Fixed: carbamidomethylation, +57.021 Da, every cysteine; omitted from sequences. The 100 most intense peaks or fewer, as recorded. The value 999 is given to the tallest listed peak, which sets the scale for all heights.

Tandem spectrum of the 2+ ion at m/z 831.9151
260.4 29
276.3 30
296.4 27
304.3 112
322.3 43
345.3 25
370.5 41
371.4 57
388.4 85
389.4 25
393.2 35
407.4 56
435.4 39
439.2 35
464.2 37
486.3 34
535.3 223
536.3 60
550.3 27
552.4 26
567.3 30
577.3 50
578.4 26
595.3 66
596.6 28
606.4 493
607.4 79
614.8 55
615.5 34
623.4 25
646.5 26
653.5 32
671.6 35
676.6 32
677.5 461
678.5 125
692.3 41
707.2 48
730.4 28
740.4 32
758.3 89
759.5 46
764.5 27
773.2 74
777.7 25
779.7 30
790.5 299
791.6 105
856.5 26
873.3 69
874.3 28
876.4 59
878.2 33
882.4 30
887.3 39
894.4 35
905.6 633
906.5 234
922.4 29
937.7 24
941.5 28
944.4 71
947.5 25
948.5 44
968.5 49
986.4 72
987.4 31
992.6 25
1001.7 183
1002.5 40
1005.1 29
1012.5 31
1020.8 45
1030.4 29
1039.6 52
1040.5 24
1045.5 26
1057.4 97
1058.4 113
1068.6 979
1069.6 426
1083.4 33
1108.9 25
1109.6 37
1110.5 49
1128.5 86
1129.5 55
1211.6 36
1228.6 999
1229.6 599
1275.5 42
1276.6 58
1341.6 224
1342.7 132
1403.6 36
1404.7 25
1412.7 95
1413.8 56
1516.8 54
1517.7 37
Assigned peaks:
304.3: b3-H2O
388.4: y3
389.4: y3 iso1
435.4: b4
535.3: y4
536.3: y4 iso1
567.3: a5
577.3: b5-H2O
595.3: b5
606.4: y5
607.4: y5 iso1
614.8: y10++
677.5: y6
678.5: y6 iso1
730.4: a6
740.4: b6-H2O
758.3: b6
759.5: b6 iso1
790.5: y7
791.6: y7 iso1
873.3: b7
874.3: b7 iso1
905.6: y8
906.5: y8 iso1
968.5: b8-H2O
986.4: b8
987.4: b8 iso1
1057.4: b9
1068.6: y9
1069.6: y9 iso1
1110.5: b10-H2O
1128.5: b10
1129.5: b10 iso1
1211.6: y10-NH3
1228.6: y10
1229.6: y10 iso1
1275.5: b11
1341.6: y11
1342.7: y11 iso1
1403.6: b12
1404.7: b12 iso1
1412.7: y12
1413.8: y12 iso1
1516.8: b13
1517.7: b13 iso1
Possible sequences: {"YSALCYDLAAFQLK": "very high, 99%"}
Mods: only the fixed ones
Chemical formula: C77H115N17O22S
Precursor error: +2.0 ppm
Share of listed intensity explained: 78%
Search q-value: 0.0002
Protein match: GH20802p (Dmel\CG2233, Q9W3L4)
Position in protein: 150-163

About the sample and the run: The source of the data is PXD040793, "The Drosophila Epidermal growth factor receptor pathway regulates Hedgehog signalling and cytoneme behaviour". This sample is of Drosophila melanogaster origin. Recorded for this sample: material: whole larvae; genotype: act-Gal4, Gal80ts > UAS-Ihog-RFP; treatment: RFP-Trap pull-down of Ihog-RFP; time: 18 h transgene expression; extract: RFP-Trap immunoprecipitate. The digesting enzyme was trypsin. Acquired on LTQ Orbitrap Velos with CID. Fragments were measured at unit resolution, so match them within 0.5 m/z.